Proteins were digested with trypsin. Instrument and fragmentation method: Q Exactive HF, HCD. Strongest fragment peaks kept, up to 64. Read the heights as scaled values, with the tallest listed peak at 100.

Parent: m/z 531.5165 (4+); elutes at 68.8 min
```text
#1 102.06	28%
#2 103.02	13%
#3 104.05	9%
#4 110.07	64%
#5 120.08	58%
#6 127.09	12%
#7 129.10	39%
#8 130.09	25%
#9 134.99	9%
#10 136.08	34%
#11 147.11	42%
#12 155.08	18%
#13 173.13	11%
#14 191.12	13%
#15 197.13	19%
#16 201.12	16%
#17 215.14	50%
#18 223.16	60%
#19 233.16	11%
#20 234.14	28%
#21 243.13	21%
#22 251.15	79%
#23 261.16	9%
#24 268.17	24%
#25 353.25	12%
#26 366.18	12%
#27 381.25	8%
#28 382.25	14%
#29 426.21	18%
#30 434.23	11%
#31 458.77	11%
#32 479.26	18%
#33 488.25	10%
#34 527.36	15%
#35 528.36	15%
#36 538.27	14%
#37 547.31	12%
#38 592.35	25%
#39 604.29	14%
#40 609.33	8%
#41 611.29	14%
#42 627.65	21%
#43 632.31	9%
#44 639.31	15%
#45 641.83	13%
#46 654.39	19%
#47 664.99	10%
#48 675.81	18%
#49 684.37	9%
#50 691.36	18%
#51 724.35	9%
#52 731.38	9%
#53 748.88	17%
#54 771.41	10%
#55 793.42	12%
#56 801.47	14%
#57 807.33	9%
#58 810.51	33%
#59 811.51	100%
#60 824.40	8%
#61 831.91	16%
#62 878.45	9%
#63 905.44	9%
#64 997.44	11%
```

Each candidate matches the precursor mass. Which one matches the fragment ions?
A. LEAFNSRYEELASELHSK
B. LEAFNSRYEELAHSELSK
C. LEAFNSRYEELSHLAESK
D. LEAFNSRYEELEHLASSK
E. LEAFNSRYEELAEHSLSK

Which one? C, LEAFNSRYEELSHLAESK. Match counts for b and y ions: 8 for A, 9 for B, 11 for C, 8 for D and 8 for E.

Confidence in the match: 0.99
Peak identities: 110.07 = imm. H | 120.08 = imm. F | 215.14 = a2 | 147.11 = y1 | 129.10 = y1-H2O | 136.08 = imm. Y | 234.14 = y2 | 102.06 = imm. E | 130.09 = y1-NH3 | 627.65 = y16^3+ | 243.13 = b2 | 831.91 = y14^2+ | 611.29 = b10-H2O^2+ | 547.31 = y5 | 434.23 = y4 | 771.41 = y7 | 905.44 = y15^2+ | 684.37 = y6 | 731.38 = y12^2+